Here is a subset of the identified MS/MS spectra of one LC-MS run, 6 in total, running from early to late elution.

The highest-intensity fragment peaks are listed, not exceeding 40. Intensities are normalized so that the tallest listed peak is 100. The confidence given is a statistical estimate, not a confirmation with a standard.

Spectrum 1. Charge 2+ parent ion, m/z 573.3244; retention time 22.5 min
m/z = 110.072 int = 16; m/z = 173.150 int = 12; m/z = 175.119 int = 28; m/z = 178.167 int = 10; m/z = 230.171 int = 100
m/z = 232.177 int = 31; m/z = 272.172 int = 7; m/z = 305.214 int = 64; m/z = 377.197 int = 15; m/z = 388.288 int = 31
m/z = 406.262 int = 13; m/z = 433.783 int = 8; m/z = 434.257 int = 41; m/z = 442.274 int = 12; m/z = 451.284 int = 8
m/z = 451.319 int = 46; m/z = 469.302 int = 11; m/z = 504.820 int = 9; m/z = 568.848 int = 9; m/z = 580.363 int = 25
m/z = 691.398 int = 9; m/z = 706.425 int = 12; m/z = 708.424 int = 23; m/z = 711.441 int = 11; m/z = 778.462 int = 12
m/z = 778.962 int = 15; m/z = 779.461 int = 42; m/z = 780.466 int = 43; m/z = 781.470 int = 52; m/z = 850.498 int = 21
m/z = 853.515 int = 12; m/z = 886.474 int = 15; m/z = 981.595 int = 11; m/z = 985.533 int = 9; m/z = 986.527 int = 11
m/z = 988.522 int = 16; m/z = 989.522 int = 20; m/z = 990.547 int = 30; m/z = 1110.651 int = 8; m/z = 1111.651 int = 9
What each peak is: 110.072: immonium H, 175.119: y1, 305.214: intact tag, 377.197: y3, 442.274: b1
Best hit: (+304.21)-HVVEAMR, probability 90%
Molecular formula: C43[13C]7H85N13[15N]2O13S | Theoretical neutral mass: 1144.6348 Da | Residues the ladder does not order: V2-E4, A5-M6

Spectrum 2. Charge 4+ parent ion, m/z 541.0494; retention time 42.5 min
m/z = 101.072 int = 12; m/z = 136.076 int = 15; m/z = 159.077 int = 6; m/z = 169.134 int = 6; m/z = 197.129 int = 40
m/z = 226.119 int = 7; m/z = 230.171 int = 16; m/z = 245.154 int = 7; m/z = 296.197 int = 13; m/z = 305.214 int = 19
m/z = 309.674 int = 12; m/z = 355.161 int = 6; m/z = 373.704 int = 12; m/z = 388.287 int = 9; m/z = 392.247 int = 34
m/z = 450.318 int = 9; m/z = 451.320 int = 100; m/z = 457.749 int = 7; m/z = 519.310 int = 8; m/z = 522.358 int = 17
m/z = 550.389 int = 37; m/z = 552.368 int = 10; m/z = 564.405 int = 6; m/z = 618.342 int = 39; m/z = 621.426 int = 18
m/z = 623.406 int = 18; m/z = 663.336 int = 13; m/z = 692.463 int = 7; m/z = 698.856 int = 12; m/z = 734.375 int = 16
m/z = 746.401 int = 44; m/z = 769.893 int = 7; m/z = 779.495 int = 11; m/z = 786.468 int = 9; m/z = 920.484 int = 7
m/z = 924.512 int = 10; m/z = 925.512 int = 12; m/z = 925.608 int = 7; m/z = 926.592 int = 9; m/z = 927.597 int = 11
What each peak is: 101.072: immonium Q, 305.214: intact tag, 451.320: y1, 552.368: y2, 623.406: y3, 663.336: b8²⁺, 698.856: b9²⁺, 734.375: b10²⁺, 769.893: b11²⁺
Best hit: (+304.21)-FTQETREEAAAATK(+304.21), probability 90%
Molecular formula: C81[13C]14H155N21[15N]4O31 | Theoretical neutral mass: 2160.1672 Da | Residues the ladder does not order: F1-E8
Probably co-isolated: (+304.21)-SPEQVSAAVK(+304.21) (3+), giving 550.389: y2, 618.342: b3, 621.426: y3, 692.463: y4, 746.401: b4, 779.495: y5

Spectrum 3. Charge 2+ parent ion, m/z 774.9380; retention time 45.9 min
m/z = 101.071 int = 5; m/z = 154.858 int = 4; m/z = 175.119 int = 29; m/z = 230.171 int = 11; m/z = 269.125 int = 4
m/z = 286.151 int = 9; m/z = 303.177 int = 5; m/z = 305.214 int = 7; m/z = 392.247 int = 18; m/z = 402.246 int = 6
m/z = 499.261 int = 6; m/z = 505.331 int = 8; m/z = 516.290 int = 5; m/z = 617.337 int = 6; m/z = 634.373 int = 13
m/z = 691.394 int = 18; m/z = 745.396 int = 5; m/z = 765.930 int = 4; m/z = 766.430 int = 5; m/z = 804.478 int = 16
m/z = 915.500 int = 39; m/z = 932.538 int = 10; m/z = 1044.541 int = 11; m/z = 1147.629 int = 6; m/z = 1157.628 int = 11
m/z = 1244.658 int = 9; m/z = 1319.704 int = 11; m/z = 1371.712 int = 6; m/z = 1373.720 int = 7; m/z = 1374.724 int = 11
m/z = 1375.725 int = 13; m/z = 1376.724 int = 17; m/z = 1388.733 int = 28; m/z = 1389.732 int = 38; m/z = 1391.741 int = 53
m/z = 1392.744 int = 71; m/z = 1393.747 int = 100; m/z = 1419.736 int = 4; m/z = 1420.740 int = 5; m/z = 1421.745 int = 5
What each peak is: 101.071: immonium Q, 175.119: y1, 286.151: y2-NH3, 303.177: y2, 305.214: intact tag, 392.247: b1, 402.246: y3, 499.261: y4-NH3, 505.331: b2, 516.290: y4, 617.337: y5, 634.373: b3, 691.394: b4, 745.396: y6, 765.930: parent-H2O²⁺, 766.430: parent-NH3²⁺, 804.478: b5, 915.500: y8, 932.538: b6, 1044.541: y9, 1147.629: b8, 1157.628: y10
Best hit: (+304.21)-SLEGLQTNVQR, probability 99%
Molecular formula: C59[13C]7H114N18[15N]2O22 | Theoretical neutral mass: 1547.8592 Da | Residues the ladder does not order: none

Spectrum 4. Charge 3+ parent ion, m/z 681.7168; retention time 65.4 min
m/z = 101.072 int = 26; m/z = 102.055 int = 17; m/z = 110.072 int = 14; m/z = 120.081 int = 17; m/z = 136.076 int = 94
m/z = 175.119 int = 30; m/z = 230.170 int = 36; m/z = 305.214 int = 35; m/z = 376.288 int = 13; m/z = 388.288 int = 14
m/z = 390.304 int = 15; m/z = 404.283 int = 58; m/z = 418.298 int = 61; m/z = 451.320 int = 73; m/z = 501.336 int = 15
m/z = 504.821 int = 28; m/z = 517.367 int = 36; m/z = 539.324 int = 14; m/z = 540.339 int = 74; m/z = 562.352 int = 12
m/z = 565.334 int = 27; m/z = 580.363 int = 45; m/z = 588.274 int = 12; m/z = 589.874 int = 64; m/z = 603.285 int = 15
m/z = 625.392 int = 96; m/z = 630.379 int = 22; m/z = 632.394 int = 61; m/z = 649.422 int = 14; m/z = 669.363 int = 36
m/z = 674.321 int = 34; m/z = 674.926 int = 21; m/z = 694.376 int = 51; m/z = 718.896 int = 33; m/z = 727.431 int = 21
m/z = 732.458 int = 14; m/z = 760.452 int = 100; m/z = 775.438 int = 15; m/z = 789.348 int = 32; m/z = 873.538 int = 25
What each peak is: 101.072: immonium Q, 102.055: immonium E, 120.081: immonium F, 305.214: intact tag, 376.288: a1, 404.283: b1, 451.320: y1, 517.367: b2, 562.352: y2-H2O, 580.363: y2, 632.394: b3, 727.431: y3, 732.458: a4, 760.452: b4, 873.538: b5
Best hit: (+304.21)-VIDQIQSNNFEK(+304.21), probability 99%
Molecular formula: C78[13C]14H149N19[15N]4O28 | Theoretical neutral mass: 2042.1293 Da | Residues the ladder does not order: Q6-N9

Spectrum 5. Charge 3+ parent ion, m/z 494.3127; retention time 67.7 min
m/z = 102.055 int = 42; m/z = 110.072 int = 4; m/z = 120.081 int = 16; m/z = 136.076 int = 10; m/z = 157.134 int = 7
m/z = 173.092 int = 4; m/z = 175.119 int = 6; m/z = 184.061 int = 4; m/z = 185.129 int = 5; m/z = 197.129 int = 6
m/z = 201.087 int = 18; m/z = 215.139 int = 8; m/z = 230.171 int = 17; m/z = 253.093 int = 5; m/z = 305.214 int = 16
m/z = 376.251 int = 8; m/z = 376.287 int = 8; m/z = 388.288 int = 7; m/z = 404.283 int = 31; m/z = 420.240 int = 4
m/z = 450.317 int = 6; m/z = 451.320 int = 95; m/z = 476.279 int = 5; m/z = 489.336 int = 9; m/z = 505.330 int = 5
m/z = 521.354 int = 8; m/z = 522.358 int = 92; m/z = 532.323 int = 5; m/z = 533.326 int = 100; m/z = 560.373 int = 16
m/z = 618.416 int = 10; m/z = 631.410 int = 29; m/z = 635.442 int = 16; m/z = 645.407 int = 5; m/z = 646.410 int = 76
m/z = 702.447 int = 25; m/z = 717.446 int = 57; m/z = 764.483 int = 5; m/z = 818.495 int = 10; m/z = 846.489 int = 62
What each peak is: 102.055: immonium E, 157.134: internal IA-CO, 173.092: internal AE-CO, 185.129: internal IA, 201.087: internal AE, 305.214: intact tag, 376.287: a1, 404.283: b1, 451.320: y1, 505.330: a2, 522.358: y2, 533.326: b2, 618.416: a3, 635.442: y3, 646.410: b3, 717.446: b4, 764.483: y4, 818.495: y5-NH3, 846.489: b5
Best hit: (+304.21)-VEIAELAK(+304.21), probability 99%
Molecular formula: C55[13C]14H119N11[15N]4O19 | Theoretical neutral mass: 1479.9158 Da | Residues the ladder does not order: none

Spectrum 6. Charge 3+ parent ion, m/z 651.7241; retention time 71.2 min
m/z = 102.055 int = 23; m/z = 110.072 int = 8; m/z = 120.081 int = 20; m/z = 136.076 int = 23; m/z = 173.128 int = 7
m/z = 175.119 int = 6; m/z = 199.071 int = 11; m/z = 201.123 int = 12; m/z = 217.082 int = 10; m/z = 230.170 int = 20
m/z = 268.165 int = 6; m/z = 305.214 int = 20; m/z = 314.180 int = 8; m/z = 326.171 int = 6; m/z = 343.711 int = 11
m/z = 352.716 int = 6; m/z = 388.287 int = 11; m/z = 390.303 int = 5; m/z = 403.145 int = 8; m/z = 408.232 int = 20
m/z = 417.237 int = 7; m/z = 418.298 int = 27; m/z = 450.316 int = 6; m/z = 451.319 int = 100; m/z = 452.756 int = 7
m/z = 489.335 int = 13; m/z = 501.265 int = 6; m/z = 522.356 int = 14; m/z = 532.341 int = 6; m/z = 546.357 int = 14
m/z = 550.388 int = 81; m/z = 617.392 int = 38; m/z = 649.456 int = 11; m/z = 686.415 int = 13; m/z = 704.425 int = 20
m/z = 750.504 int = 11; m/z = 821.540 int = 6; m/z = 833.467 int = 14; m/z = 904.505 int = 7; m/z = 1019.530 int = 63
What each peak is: 102.055: immonium E, 173.128: internal TV-CO, 199.071: internal SE-H2O, 201.123: internal TV, 217.082: internal SE, 305.214: intact tag, 390.303: a1, 403.145: internal SEAD, 418.298: b1, 451.319: y1, 489.335: b2, 546.357: b3, 550.388: y2, 617.392: b4, 649.456: y3, 686.415: b5-H2O, 704.425: b5, 750.504: y4, 821.540: y5, 833.467: b6, 904.505: b7, 1019.530: b8
Best hit: (+304.21)-LAGASEADIATVVK(+304.21), probability 99%
Molecular formula: C74[13C]14H151N17[15N]4O27 | Theoretical neutral mass: 1952.1439 Da | Residues the ladder does not order: none

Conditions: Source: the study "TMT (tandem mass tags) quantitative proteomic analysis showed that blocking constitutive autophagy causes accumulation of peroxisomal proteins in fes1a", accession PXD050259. The origin of the sample is Arabidopsis thaliana. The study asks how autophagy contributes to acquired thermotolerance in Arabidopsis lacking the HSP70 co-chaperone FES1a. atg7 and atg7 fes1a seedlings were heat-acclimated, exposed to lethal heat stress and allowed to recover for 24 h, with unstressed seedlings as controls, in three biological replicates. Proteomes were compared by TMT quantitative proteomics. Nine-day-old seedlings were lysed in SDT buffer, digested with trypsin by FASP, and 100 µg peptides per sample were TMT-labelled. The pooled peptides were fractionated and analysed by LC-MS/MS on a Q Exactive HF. Sample details: material: seedlings; medium: MS solid medium. Protease for the digest: trypsin. Mass spectrometer: Q Exactive HF. Fragmentation method: HCD.